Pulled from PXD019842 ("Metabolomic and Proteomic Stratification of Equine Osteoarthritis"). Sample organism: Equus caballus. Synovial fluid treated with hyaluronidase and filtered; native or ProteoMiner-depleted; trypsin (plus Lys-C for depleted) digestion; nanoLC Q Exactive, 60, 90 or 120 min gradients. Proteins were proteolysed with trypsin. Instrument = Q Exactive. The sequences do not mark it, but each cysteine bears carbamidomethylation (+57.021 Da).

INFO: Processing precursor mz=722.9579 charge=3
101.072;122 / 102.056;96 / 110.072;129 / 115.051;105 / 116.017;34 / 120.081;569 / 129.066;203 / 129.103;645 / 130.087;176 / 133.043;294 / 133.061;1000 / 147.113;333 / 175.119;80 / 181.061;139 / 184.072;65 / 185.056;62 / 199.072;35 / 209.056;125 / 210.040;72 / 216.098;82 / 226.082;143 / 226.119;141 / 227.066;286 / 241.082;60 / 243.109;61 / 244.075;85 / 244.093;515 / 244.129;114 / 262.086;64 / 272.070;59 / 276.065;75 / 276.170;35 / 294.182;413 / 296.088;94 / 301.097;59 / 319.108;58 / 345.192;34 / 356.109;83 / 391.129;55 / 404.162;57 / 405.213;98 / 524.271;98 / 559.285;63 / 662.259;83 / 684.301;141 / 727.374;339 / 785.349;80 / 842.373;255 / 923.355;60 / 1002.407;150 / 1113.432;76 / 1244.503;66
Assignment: DQECDKFNQCGTCTEFK
Reliability: confident, 99%
Competing matches: none
PTMs: only the fixed ones; Mass error: +3.1 ppm; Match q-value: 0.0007; Species: Equus caballus; Neutral mass: 2165.852 Da; Stretches of unproven order: D1-Q2, E3-F7, N8-Q9, T14-E15
Identified fragments: 147.113 -> y1, 294.182 -> y2, 524.271 -> y4, 684.301 -> y5, 785.349 -> y6, 842.373 -> y7, 1002.407 -> y8, 1244.503 -> y10, 244.093 -> b2, 923.355 -> b7, 129.103 -> y1-H2O, 130.087 -> y1-NH3, 276.170 -> y2-H2O, 405.213 -> y3-H2O, 1113.432 -> y9-NH3, 226.082 -> b2-H2O, 227.066 -> b2-NH3, 356.109 -> b3-NH3, 216.098 -> a2, 243.109 -> internal-NQ, 244.075 -> internal-TC-H2O, 244.129 -> internal-DK, 262.086 -> internal-TC, 276.065 -> internal-CD, 301.097 -> internal-CGT-H2O, 319.108 -> internal-CGT, 391.129 -> internal-CTE, 404.162 -> internal-CDK, 101.072 -> imm(Q), 102.056 -> imm(E), 120.081 -> imm(F), 133.043 -> imm(C(cam))